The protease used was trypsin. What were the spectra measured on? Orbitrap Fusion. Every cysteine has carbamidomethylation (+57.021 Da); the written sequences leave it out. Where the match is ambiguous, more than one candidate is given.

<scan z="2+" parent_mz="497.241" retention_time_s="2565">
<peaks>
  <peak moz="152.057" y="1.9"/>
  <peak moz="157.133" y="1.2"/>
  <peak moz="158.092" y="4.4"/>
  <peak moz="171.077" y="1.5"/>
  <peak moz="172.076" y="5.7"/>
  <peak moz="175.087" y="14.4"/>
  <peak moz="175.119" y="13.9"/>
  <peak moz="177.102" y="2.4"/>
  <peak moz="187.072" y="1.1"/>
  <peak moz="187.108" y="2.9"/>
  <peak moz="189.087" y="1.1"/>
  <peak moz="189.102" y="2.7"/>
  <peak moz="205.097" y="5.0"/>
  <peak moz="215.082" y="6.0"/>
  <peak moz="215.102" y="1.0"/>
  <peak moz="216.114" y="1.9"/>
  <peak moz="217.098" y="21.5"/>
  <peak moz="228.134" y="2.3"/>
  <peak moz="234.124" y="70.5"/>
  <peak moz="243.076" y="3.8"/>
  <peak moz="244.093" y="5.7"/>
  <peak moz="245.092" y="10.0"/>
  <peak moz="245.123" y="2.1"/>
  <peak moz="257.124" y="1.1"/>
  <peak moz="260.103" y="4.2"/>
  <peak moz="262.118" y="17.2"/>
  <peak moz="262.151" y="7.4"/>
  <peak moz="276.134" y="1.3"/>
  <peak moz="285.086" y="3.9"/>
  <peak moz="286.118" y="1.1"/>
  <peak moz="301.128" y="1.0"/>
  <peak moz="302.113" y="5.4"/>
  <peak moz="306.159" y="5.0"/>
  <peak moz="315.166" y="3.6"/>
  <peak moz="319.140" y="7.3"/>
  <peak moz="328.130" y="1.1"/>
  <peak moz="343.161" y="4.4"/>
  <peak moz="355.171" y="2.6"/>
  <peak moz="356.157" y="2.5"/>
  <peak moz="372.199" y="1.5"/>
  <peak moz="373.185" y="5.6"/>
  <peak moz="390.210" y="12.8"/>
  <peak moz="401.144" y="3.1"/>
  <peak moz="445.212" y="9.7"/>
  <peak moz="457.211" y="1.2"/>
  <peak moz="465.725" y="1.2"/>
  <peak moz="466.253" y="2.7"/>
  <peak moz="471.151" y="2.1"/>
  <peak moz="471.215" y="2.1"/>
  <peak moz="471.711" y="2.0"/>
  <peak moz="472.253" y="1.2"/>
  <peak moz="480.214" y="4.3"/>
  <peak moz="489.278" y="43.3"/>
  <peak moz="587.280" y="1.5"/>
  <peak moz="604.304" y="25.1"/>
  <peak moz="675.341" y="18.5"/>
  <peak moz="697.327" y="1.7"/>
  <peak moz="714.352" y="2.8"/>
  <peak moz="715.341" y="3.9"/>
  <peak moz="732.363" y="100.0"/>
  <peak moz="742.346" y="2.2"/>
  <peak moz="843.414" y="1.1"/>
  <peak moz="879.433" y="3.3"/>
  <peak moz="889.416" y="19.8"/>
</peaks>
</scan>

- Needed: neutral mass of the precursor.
  Taking the proton mass 1.00728 off the m/z and then multiplying by 2 gives 992.467 Da.

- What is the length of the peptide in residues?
  Residues: 9.

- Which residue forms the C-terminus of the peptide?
  R, arginine.

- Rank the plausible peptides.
  1. NFGADVQSR	0.99

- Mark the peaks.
  732.363 (y7) | 234.124 (a2) | 489.278 (y4) | 604.304 (y5) | 675.341 (y6) | 262.118 (b2) | 175.119 (y1) | 390.210 (y3) | 245.092 (b2-NH3) | 262.151 (y2) | 319.140 (b3) | 244.093 (GAD internal) | 373.185 (y3-NH3) | 302.113 (b3-NH3) | 205.097 (FG internal) | 343.161 (DVQ internal) | 158.092 (y1-NH3) | 715.341 (y7-NH3) | 315.166 (VQS internal) | 879.433 (y8) | 187.108 (DV-CO internal) | 714.352 (y7-H2O) | 177.102 (FG-CO internal) | 228.134 (VQ internal) | 245.123 (y2-NH3) | 587.280 (y5-NH3) | 372.199 (y3-H2O) | 276.134 (FGA internal) | 472.253 (y4-NH3) | 187.072 (AD internal) | 215.102 (DV internal) | 301.128 (b3-H2O)

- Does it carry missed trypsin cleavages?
  Missed cleavages: none.

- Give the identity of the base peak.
  Ion y7 is the peak at m/z 732.363: the last 7 residues (GADVQSR), charge 1+.

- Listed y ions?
  y1, y2, y3, y4, y5, y6, y7 and y8.